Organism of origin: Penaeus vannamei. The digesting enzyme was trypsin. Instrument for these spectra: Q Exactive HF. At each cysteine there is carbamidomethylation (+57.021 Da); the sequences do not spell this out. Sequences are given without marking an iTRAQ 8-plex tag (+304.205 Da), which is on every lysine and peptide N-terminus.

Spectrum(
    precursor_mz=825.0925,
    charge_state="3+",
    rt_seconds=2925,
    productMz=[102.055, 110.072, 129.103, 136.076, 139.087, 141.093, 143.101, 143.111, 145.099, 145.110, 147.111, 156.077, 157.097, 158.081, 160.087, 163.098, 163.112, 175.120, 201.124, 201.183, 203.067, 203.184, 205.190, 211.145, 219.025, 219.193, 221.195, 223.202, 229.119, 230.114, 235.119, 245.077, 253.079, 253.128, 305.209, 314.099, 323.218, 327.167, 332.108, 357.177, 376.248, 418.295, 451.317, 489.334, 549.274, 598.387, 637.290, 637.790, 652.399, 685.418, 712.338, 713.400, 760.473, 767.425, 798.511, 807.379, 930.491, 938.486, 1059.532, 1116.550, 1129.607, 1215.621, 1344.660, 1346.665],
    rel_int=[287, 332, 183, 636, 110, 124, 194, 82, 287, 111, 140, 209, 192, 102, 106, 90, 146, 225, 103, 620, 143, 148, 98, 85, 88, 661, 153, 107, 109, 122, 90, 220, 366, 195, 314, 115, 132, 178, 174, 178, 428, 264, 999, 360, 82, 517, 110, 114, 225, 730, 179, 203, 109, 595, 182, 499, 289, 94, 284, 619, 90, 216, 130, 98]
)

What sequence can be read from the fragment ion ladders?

The precursor has m/z 825.0925 and charge 3+, which gives a neutral mass of 2472.256 Da.

y series, reading in from the C-terminus, initial value water plus a proton (19.018):
y1 451.317: +432.299 = K(+304.21)
y2 598.387: +147.070 = F
y3 685.418: +87.031 = S
y4 798.511: +113.093 = L/I
y 1129.607: +331.096 = a gap that this step does not resolve
Difference between MH+ and the last y ion: 1343.66 = a gap that this step does not resolve

Starting from a proton (1.007), the b series reads from the N-terminus:
b1 376.248: +375.241 = A with the terminal +304.21
b2 489.334: +113.086 = L/I
b3 652.399: +163.065 = Y
b4 767.425: +115.026 = D
b5 930.491: +163.066 = Y
b6 1059.532: +129.041 = E
b7 1116.550: +57.018 = G
b8 1215.621: +99.071 = V
b9 1344.660: +129.039 = E

Sequence with mass gaps: ALYDYEGVE<331.096>LSFK. Any L could be I.

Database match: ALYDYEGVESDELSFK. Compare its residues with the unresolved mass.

SDE accounts for the 331.096 gap (calc. 331.102).
Whole peptide: calculated 2472.252 Da, measured 2472.256.

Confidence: 0.99
Identified fragments: 102.06 [immonium E], 129.10 [int. GV-CO], 136.08 [immonium Y], 157.10 [int. GV], 201.12 [int. LS], 203.07 [int. SD], 229.12 [int. VE], 245.08 [int. DE], 314.10 [int. ESD-H2O], 332.11 [int. ESD], 376.25 [b1], 451.32 [y1], 489.33 [b2], 598.39 [y2], 652.40 [b3], 685.42 [y3], 767.43 [b4], 798.51 [y4], 930.49 [b5], 1059.53 [b6], 1116.55 [b7], 1129.61 [y7], 1215.62 [b8], 1344.66 [b9]